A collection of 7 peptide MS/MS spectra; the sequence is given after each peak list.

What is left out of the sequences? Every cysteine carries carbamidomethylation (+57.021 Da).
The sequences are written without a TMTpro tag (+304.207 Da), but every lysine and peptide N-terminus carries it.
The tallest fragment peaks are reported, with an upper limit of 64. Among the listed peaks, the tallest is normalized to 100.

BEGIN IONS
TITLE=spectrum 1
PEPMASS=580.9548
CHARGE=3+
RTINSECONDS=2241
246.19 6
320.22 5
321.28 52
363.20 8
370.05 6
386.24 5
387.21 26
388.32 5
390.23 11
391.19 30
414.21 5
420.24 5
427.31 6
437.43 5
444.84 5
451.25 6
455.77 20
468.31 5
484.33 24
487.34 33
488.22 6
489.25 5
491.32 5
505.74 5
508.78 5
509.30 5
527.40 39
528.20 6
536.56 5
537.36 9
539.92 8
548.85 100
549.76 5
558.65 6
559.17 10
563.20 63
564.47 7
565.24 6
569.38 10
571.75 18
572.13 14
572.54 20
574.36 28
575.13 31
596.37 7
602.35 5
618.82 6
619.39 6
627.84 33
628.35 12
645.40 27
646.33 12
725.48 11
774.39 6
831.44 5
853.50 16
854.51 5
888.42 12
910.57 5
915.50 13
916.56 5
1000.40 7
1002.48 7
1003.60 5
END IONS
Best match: YQEQGGEASPQSR (99%)
Fragment annotation: 390.23 -> y_3 | 444.84 -> y_9^2 | 455.77 -> b_5^2 | 468.31 -> b_1 | 484.33 -> b_6^2 | 487.34 -> y_4 | 488.22 -> y_4 isotope | 508.78 -> y_10^2 | 539.92 -> b_7-H2O^2 | 548.85 -> b_7^2 | 574.36 -> y_5 | 575.13 -> parent-H2O^3 | 596.37 -> b_2 | 627.84 -> b_9^2 | 645.40 -> y_6 | 646.33 -> y_6 isotope | 725.48 -> b_3 | 774.39 -> y_7 | 831.44 -> y_8 | 853.50 -> b_4 | 854.51 -> b_4 isotope | 888.42 -> y_9 | 910.57 -> b_5

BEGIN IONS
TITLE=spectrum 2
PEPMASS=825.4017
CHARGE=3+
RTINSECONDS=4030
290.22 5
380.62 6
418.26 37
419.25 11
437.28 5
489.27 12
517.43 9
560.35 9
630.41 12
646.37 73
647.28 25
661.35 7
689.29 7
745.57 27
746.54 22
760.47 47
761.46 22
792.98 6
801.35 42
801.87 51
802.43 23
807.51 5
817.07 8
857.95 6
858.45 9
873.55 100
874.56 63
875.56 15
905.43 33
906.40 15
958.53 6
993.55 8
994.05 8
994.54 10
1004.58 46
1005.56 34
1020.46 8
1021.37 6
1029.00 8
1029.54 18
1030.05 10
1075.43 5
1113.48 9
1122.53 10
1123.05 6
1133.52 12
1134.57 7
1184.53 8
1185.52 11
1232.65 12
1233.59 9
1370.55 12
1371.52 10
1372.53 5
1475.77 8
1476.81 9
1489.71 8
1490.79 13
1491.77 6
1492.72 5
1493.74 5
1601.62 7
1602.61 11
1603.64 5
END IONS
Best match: DQLVIPDGQEEEQEAAGEGR (90%)
Fragment annotation: 418.26 -> y_4 | 419.25 -> y_4 isotope | 437.28 -> b_5^2 | 489.27 -> y_5 | 560.35 -> y_6 | 661.35 -> b_3 | 689.29 -> y_7 | 760.47 -> b_4 | 761.46 -> b_4 isotope | 801.35 -> y_15^2 | 857.95 -> y_16^2 | 873.55 -> b_5 | 874.56 -> b_5 isotope | 993.55 -> b_15^2 | 1029.00 -> b_16^2 | 1075.43 -> y_10 | 1122.53 -> b_18^2 | 1601.62 -> y_15

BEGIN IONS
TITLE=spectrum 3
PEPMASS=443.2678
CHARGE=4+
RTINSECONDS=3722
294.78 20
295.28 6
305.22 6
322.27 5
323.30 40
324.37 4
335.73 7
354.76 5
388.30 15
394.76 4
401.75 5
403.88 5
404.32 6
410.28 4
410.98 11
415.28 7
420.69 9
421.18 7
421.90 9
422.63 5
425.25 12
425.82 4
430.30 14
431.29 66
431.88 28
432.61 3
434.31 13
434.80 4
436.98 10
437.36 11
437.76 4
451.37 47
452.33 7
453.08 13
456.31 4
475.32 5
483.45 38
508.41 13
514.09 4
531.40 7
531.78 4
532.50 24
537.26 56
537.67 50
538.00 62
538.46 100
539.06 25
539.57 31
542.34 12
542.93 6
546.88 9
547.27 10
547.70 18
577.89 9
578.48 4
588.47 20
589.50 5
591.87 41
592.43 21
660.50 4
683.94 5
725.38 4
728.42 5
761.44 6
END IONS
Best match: IGGLFIYNHK (90%)
Fragment annotation: 294.78 -> y_2^2 | 434.31 -> y_1-NH3 | 451.37 -> y_1 | 452.33 -> y_1 isotope | 475.32 -> b_2 | 532.50 -> b_3 | 588.47 -> y_2 | 589.50 -> y_2 isotope | 591.87 -> b_8^2

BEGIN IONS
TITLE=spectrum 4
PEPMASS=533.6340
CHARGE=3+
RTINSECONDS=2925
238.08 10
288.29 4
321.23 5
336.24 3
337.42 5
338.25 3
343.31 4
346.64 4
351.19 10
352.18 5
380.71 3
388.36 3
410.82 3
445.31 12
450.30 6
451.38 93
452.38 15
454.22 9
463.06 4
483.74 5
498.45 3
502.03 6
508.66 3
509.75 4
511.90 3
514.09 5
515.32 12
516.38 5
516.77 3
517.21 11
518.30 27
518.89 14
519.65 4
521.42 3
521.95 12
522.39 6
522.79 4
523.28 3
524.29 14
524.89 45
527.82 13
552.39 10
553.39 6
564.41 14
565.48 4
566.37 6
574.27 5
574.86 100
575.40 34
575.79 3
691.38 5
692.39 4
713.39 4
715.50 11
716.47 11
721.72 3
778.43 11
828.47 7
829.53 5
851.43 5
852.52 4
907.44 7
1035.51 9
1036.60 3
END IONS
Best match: QEESEQIK (99%)
Fragment annotation: 445.31 -> b_5-H2O^2 | 451.38 -> y_1 | 452.38 -> y_1 isotope | 454.22 -> b_5^2 | 518.30 -> b_6^2 | 527.82 -> parent-H2O^3 | 564.41 -> y_2 | 565.48 -> y_2 isotope | 574.86 -> b_7^2 | 691.38 -> b_3 | 778.43 -> b_4 | 907.44 -> b_5 | 1035.51 -> b_6 | 1036.60 -> b_6 isotope

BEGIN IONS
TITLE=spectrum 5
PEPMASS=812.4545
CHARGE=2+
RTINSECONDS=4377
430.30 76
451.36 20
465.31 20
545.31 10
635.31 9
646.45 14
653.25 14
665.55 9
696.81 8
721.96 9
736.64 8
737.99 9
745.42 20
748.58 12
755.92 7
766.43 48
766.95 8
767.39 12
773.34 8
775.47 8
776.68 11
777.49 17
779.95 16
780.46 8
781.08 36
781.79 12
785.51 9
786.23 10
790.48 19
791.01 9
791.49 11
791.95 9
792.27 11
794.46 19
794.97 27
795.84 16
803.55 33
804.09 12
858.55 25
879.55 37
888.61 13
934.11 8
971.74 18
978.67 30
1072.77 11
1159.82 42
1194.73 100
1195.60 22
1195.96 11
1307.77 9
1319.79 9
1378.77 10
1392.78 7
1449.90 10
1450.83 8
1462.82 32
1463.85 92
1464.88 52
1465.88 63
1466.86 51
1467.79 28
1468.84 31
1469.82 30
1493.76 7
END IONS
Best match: CSTLIVTDLAAR (99%)
Fragment annotation: 430.30 -> y_4 | 465.31 -> b_1 | 545.31 -> y_5 | 635.31 -> b_3-H2O | 646.45 -> y_6 | 653.25 -> b_3 | 745.42 -> y_7 | 766.43 -> b_4 | 803.55 -> parent-H2O^2 | 858.55 -> y_8 | 879.55 -> b_5 | 971.74 -> y_9 | 978.67 -> b_6 | 1072.77 -> y_10 | 1159.82 -> y_11 | 1194.73 -> b_8 | 1195.60 -> b_8 isotope | 1307.77 -> b_9 | 1378.77 -> b_10 | 1449.90 -> b_11 | 1450.83 -> b_11 isotope

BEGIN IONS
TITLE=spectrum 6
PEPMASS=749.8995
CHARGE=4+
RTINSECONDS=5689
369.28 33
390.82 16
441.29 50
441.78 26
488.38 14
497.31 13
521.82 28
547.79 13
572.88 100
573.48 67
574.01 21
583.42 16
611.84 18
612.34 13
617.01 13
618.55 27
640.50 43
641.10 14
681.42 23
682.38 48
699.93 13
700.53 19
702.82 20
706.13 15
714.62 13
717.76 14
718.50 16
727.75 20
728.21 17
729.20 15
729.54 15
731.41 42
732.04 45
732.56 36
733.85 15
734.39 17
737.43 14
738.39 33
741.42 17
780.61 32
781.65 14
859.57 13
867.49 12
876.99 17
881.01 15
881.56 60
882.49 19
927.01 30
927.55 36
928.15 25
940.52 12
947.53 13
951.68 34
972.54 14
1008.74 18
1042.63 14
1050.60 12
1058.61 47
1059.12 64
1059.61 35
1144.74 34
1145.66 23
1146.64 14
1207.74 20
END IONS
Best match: FTQVTPTSLSAQWTPPNVQLTGYR (90%)
Fragment annotation: 369.28 -> y_6^2 | 572.88 -> y_10^2 | 681.42 -> b_3 | 737.43 -> y_6 | 780.61 -> b_4 or y_13^2 | 859.57 -> y_15^2 | 881.56 -> b_5 | 882.49 -> b_5 isotope | 927.01 -> b_14^2 | 1058.61 -> y_19^2 | 1144.74 -> y_10 | 1145.66 -> y_10 isotope

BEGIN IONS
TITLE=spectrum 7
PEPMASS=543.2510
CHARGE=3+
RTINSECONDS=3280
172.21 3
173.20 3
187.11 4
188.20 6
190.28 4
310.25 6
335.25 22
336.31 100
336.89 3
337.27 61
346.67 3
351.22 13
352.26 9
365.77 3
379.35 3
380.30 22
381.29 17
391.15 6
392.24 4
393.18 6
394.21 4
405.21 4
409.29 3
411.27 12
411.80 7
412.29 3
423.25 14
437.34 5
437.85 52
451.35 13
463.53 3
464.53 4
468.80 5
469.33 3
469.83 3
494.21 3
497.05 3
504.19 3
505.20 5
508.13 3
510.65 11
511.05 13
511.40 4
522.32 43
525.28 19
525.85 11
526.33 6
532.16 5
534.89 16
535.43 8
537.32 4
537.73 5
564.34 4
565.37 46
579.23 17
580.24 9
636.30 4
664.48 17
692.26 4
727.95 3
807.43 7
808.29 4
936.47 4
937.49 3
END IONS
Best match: LNCEDIDECR (99%)
Fragment annotation: 335.25 -> y_2 | 411.27 -> b_4^2 | 525.28 -> b_6^2 | 579.23 -> y_4 | 664.48 -> a_3 | 807.43 -> y_6 | 808.29 -> y_6 isotope

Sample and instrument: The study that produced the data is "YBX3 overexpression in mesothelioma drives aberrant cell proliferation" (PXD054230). Taxon: Homo sapiens. OOPS (AGPC phase partition) interfaces and inputs solubilised in RapiGest, reduced, alkylated, trypsin digested, TMTpro labelled, high-pH reverse-phase fractionated; nano-LC C18 on Orbitrap Eclipse, DDA with TMT MS2/MS3. Experimental condition: material: cultured cells; extract: OOPS interface (RNA-bound proteins); mixed conditions: mesothelioma patient-derived cell lines 7T, 8T, 13T and healthy primary control cells. Digested with trypsin. MS/MS fragmentation: CID. Fragment tolerance: 0.5 m/z.